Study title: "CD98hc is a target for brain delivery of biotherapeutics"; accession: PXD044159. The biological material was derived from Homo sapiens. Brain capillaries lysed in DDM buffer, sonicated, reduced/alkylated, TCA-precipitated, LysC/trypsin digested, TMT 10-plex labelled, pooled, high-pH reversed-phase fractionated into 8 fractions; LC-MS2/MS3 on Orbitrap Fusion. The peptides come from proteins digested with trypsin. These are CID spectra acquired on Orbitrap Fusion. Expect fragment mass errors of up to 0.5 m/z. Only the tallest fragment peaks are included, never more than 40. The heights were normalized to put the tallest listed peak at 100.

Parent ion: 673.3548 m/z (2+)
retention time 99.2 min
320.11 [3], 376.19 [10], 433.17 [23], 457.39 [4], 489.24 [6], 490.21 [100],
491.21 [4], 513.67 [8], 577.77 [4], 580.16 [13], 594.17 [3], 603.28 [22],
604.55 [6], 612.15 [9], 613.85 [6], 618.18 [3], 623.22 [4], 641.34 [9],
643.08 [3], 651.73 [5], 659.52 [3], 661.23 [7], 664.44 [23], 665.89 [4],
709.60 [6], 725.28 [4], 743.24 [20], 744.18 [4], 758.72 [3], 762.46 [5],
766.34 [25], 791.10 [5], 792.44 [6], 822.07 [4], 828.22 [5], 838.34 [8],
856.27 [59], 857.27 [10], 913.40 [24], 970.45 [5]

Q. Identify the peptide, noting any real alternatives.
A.
1. GFDLM(+15.99)YIGGK(+229.16) - 0.99

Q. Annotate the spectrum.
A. b3+ at 320.11; y1+ at 376.19; y2+ or b4+ at 433.17; y3+ at 490.21; y3+ isotope at 491.21; y7++ at 513.67; b5+ at 580.16; y4+ at 603.28; precursor-H2O++ at 664.44; b6-H2O+ at 725.28; b6+ at 743.24; b6+ isotope at 744.18; y5+ at 766.34; b7-H2O+ at 838.34; b7+ at 856.27; b7+ isotope at 857.27; y6+ at 913.40; b9+ at 970.45

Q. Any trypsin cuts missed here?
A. Missed cleavages: none.

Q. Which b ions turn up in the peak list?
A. b3, b5, b6, b7 and b9.